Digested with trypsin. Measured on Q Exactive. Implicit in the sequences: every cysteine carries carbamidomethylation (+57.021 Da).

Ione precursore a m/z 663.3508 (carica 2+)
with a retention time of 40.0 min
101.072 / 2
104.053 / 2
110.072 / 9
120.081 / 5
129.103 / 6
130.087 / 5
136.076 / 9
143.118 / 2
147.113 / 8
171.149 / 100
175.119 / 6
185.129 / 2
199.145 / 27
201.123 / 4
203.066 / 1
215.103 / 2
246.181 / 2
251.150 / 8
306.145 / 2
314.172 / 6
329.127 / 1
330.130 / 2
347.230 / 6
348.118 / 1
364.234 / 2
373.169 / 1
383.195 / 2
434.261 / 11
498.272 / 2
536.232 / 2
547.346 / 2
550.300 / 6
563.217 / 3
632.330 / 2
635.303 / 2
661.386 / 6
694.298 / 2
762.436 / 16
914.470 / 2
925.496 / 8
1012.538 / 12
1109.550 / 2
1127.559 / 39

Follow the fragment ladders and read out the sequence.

Neutral mass 1324.687 Da (precursor m/z 663.3508, 2+).

y series, read from the C-terminus, beginning at water plus a proton (19.018):
y1 147.113: +128.095 = K
y2 246.181: +99.068 = V
y3 347.230: +101.049 = T
y4 434.261: +87.031 = S
y5 547.346: +113.085 = L/I
y6 661.386: +114.040 = N
y7 762.436: +101.050 = T
y8 925.496: +163.060 = Y
y9 1012.538: +87.042 = S
y10 1127.559: +115.021 = D
How far from the last y ion to MH+? 198.14 = tentatively V + V

b series (read from the N-terminus; start 1.007, a proton):
b2 199.145: +198.138 = tentatively V + V
b3 314.172: +115.027 = D

The steps fix [gap 198.138]DSYTNLSTVK, where a mass stands for residues that they leave open. Read L as L or I.

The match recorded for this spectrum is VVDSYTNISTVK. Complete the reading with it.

VV accounts for the 198.138 gap (calc. 198.137).
Total: 1324.687 Da calculated, 1324.687 Da from the precursor.

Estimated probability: 99%
Assignments: 129.103 (y_1-H2O+), 130.087 (y_1-NH3+), 136.076 (Y immonium), 147.113 (y_1+), 171.149 (a_2+), 199.145 (b_2+), 201.123 (IS internal), 203.066 (DS internal), 215.103 (VD internal), 246.181 (y_2+), 314.172 (b_3+), 347.230 (y_3+), 383.195 (b_4-H2O+), 434.261 (y_4+), 547.346 (y_5+), 661.386 (y_6+), 762.436 (y_7+), 925.496 (y_8+), 1012.538 (y_9+), 1109.550 (y_10-H2O+), 1127.559 (y_10+)